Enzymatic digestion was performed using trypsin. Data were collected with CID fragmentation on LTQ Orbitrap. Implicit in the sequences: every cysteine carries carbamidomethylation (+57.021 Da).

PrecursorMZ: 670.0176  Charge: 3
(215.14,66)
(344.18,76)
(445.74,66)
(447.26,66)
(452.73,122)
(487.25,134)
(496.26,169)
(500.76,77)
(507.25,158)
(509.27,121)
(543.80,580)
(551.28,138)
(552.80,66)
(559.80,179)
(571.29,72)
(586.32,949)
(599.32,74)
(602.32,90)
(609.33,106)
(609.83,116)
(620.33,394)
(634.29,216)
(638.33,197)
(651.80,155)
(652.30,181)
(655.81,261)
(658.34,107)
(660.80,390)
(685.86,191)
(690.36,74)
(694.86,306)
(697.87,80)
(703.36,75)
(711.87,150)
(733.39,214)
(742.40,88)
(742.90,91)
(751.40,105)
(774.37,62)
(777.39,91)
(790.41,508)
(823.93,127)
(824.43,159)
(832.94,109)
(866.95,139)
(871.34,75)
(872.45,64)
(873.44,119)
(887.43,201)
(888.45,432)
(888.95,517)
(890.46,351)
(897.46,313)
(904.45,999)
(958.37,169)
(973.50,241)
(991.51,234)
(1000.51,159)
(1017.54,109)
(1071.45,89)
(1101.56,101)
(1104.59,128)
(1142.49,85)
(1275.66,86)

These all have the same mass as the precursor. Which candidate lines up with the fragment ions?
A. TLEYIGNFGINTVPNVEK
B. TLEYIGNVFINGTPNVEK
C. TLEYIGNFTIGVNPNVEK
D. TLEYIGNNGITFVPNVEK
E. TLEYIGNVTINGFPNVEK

E. A count of matched b and y ions gives 10 for A, 12 for B, 10 for C, 10 for D and 21 for E.

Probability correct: 99%
Fragment matches: 586.32 = y5, 733.39 = y6, 790.41 = y7, 904.45 = y8, 452.73 = y8(2+), 1017.54 = y9, 509.27 = y9(2+), 559.80 = y10(2+), 609.33 = y11(2+), 694.86 = y13(2+), 751.40 = y14(2+), 832.94 = y15(2+), 897.46 = y16(2+), 215.14 = b2, 344.18 = b3, 507.25 = b4, 620.33 = b5, 890.46 = b8, 991.51 = b9, 1104.59 = b10, 1275.66 = b12, 887.43 = y8-17, 1000.51 = y9-17, 500.76 = y9-17(2+), 1101.56 = y10-17, 551.28 = y10-17(2+), 685.86 = y13-18(2+), 742.40 = y14-18(2+), 742.90 = y14-17(2+), 823.93 = y15-18(2+), 824.43 = y15-17(2+), 888.45 = y16-18(2+), 888.95 = y16-17(2+), 602.32 = b5-18, 774.37 = b7-17, 872.45 = b8-18, 873.44 = b8-17, 973.50 = b9-18, 609.83 = y11(2+)+i